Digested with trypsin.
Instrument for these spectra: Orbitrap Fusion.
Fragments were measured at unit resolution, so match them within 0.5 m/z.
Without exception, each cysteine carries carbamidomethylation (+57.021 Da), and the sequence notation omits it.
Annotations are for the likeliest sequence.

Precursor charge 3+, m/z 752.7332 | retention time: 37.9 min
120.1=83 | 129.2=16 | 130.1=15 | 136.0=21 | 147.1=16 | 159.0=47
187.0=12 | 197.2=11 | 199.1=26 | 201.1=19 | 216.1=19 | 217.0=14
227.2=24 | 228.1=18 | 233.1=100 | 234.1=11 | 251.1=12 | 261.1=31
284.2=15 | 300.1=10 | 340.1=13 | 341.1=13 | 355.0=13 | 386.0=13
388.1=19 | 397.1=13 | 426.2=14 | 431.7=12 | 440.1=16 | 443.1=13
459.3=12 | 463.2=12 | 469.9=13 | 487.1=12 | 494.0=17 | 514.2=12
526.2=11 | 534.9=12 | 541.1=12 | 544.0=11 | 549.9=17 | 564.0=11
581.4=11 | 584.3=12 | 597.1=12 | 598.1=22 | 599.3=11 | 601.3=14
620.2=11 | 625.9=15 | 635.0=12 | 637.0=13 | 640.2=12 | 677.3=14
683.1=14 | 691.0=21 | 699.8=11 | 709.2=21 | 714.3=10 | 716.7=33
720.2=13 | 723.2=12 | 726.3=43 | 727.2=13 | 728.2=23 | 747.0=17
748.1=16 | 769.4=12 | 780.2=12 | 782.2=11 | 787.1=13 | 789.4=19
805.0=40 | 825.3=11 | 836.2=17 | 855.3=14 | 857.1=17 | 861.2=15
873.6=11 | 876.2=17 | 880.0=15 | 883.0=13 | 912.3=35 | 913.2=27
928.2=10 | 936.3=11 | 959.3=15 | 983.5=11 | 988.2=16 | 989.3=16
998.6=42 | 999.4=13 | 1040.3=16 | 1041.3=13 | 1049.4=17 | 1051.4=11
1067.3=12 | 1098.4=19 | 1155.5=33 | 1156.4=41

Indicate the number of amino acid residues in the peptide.
Length: 20 residues.

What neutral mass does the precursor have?
2255.178 Da, obtained as 3 × (m/z − 1.00728).

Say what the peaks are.
imm. F: 120.1
y1: 147.1
imm. W: 159.0
a2: 233.1
b2: 261.1
y2: 284.2
y3: 397.1
y4: 526.2
y10++: 635.0
y6: 726.3
y6 isotope: 727.2
y14++: 805.0
y7: 912.3
y18++: 998.6
y9: 1155.5

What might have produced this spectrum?
LFSGNEVGALLGWWSLELHK
Assignment confidence: 99%
Other contenders: none close

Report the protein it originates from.
AT28824p (Pgm2a, Q86NU8, Drosophila melanogaster), residues 367 to 386.

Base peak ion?
The peak at m/z 233.1 is the ion a2, which here means the first 2 residues (LF), charge 1+, minus CO.

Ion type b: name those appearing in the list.
b2.

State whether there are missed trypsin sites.
No missed cleavages.